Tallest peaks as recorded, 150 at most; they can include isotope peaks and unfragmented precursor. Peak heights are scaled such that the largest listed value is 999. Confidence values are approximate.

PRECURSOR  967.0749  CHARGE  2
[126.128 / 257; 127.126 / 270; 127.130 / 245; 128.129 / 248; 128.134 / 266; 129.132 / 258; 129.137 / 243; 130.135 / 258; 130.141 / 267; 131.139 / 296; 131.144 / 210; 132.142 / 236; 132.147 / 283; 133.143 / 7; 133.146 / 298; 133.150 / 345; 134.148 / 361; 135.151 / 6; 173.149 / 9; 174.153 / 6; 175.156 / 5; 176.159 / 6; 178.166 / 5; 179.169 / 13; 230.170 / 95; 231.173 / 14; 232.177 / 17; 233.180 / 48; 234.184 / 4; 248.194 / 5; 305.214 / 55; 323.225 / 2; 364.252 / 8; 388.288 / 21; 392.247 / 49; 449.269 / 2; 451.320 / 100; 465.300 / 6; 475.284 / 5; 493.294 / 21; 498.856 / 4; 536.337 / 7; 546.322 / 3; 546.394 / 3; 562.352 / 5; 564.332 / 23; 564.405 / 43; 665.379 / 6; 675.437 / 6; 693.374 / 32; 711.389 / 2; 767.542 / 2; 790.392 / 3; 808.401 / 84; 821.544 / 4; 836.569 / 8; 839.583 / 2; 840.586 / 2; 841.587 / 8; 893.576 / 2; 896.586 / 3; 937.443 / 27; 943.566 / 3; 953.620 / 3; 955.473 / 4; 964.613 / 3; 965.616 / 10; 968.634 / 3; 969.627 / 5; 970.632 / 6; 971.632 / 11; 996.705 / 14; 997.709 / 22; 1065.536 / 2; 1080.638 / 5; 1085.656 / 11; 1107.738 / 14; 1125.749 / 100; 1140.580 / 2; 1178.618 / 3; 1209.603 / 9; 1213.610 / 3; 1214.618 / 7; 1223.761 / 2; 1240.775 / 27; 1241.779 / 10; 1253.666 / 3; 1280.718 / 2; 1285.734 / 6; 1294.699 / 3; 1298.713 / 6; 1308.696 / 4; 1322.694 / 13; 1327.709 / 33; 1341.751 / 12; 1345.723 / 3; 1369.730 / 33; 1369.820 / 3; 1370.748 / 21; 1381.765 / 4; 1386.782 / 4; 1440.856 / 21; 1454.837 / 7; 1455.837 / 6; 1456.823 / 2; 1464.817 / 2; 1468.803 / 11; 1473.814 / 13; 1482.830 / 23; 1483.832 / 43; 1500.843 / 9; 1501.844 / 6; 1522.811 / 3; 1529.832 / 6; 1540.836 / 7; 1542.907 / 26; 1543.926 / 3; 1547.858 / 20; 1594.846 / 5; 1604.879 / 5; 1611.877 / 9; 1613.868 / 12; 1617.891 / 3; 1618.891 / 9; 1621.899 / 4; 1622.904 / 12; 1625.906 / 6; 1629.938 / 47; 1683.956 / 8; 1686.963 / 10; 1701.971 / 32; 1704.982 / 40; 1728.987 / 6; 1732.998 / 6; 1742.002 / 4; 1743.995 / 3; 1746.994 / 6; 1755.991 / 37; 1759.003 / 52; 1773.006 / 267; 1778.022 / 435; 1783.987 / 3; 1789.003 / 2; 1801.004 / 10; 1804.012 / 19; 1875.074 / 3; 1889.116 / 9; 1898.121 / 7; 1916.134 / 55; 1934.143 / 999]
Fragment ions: 134.148 -> reporter, 133.150 -> reporter, 133.146 -> reporter, 131.139 -> reporter, 132.147 -> reporter, 127.126 -> reporter, 130.141 -> reporter, 128.134 -> reporter, 129.132 -> reporter, 130.135 -> reporter, 126.128 -> reporter, 128.129 -> reporter, 127.130 -> reporter, 129.137 -> reporter, 132.142 -> reporter, 131.144 -> reporter, 1125.749 -> y4, 451.320 -> y1, 808.401 -> b5, 305.214 -> tag ion, 392.247 -> b1, 564.405 -> y2, 693.374 -> b4, 1240.775 -> y5, 937.443 -> b6, 1482.830 -> b8, 564.332 -> b3, 493.294 -> b2, 1440.856 -> y7, 996.705 -> y3, 1107.738 -> y4-18, 1241.779 -> y5 isotope, 364.252 -> a1, 133.143 -> reporter, 1454.837 -> a8, 536.337 -> a3, 665.379 -> a4, 465.300 -> a2, 135.151 -> reporter, 1455.837 -> a8 isotope, 475.284 -> b2-18, 546.394 -> y2-18, 546.322 -> b3-18, 1369.820 -> y6, 790.392 -> b5-18, 1464.817 -> b8-18
Likeliest peptide: (+304.21)-STAEDEK(+304.21)LK(+304.21)
Reliability: 99%
Calculated mass: 1932.1349 Da
Error: +0.2 ppm
Explained intensity: 64%
Bond coverage: 8 of 8
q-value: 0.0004
From protein: Heat shock cognate 71 kDa protein-like (LOC103059585, A0A9F2WEE5)
Position in protein: 551-559
Measured neutral mass: 1932.135 Da
Order taken from the database: none

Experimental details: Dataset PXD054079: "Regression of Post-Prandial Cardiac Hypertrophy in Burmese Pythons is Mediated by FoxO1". The sample comes from Python bivittatus. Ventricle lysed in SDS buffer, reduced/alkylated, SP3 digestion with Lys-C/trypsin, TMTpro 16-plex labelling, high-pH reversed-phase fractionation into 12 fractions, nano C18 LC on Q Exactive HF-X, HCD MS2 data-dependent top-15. Conditions of this sample: material: heart ventricle tissue; mixed: pooled feeding timepoints (TMT multiplex). The peptides result from digestion with trypsin. Acquisition instrument: Q Exactive HF-X. Peaks come from MaxQuant's processed lists, in which most multiply charged fragments are given as 1+.